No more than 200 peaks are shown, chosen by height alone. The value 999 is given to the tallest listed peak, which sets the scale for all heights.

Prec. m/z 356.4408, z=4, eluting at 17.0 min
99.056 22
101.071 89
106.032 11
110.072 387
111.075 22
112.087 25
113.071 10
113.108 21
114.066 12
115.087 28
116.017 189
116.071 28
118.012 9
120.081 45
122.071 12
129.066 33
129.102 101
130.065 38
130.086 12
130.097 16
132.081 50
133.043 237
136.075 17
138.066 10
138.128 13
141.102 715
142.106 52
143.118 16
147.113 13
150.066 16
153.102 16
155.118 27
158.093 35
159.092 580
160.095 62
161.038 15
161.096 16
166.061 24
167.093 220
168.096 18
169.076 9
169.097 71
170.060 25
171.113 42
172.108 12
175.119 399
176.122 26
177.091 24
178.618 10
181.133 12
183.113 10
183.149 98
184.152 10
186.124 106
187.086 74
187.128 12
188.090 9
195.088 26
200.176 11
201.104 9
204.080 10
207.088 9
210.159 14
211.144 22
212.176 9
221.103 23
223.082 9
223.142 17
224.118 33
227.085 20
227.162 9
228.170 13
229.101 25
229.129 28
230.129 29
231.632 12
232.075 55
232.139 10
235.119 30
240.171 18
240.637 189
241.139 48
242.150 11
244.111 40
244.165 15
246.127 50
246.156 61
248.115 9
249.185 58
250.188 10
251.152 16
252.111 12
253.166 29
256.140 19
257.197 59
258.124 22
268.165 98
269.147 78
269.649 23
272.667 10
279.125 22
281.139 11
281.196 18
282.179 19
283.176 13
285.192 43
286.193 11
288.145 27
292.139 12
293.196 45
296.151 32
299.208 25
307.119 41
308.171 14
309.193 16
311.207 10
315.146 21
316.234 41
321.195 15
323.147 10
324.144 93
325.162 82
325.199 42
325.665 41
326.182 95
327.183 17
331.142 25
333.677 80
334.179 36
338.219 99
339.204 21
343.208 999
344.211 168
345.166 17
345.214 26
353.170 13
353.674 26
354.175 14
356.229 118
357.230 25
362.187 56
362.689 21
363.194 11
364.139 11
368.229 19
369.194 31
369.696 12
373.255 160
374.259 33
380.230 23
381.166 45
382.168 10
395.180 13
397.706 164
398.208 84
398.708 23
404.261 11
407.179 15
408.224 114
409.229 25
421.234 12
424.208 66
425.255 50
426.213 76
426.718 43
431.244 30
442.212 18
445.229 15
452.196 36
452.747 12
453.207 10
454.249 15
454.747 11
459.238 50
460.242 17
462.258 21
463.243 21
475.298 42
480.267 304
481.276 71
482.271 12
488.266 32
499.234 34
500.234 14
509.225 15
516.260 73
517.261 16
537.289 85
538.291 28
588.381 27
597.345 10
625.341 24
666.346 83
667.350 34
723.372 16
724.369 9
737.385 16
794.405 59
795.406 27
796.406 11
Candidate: [Carbamidomethyl]-KVAC[Carbamidomethyl]IGAWHPAR, probability 85% / K[Carbamidomethyl]VAC[Carbamidomethyl]IGAWHPAR, probability 5%
Localization is not certain.
PTMs: carbamidomethylation on the N-terminus and carbamidomethylation on C4
Chemical formula: C63H99N21O15S
Theoretical neutral mass: 1421.7350 Da
Matched intensity: 63%
Stretches of unproven order: none
What each peak is (top candidate): 343.208 = y3 | 141.102 = internal-PA-CO | 159.092 = immonium W | 175.119 = y1 | 110.072 = immonium H | 480.267 = y4 | 133.043 = immonium C(cam) | 240.637 = y4²⁺ | 344.211 = y3+i | 397.706 = y7²⁺ | 186.124 = b1 | 338.219 = b3-H2O | 268.165 = b2-NH3 | 326.182 = y3-NH3 | 324.144 = internal-WH | 101.071 = internal-GA-CO | 398.208 = y7²⁺+i | 666.346 = y5 | 325.162 = y5-NH3²⁺ | 333.677 = y5²⁺ | 516.260 = b4 | 169.097 = internal-PA | 160.095 = immonium W+i | 246.156 = y2 | 794.405 = y7 | 257.197 = a2 | 232.075 = internal-AC[Carbamidomethyl] | 142.106 = internal-PA-CO+i | 241.139 = y4²⁺+i | 285.192 = b2 | 171.113 = internal-VA | 325.199 = y3-H2O | 325.665 = y5-NH3²⁺+i | 334.179 = y5²⁺+i | 158.093 = y1-NH3 | 499.234 = b4-NH3 | 667.350 = y5+i | 129.066 = internal-GA | 488.266 = a4 | 296.151 = internal-WH-CO | 369.194 = y6²⁺ | 235.119 = internal-HP | 230.129 = internal-AW-CO | 229.129 = y2-NH3 | 795.406 = y7+i | 176.122 = y1+i | 345.214 = y3+2i | 112.087 = immonium R-NH3 | 331.142 = internal-VAC[Carbamidomethyl] | 398.708 = y7²⁺+2i | 258.124 = internal-AW | 111.075 = immonium H+i | 339.204 = b3-NH3 | 462.258 = y4-H2O | 315.146 = internal-GAW | 463.243 = y4-NH3 | 327.183 = y3-NH3+i | 161.096 = immonium W+2i | 143.118 = internal-VA-CO | 737.385 = y6 | 517.261 = b4+i | 454.249 = y8²⁺ | 500.234 = b4-NH3+i | 395.180 = internal-AWH | 187.128 = b1+i | 172.108 = y3²⁺ | 369.696 = y6²⁺+i | 242.150 = internal-IGA | 454.747 = y8²⁺+i | 796.406 = y7+2i | 286.193 = b2+i | 204.080 = internal-AC[Carbamidomethyl]-CO | 178.618 = b3²⁺

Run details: Sample origin: Homo sapiens. Sample conditions: strain: HEK293T; material: cells; treatment: paclitaxel (mitotic arrest); time: mitosis; medium: DMEM with 10% fetal bovine serum; extract: anti-FLAG immunoprecipitation, in-gel digest. Cleaved with trypsin. The mass spectrometer used was Q Exactive HF, with HCD as the fragmentation method.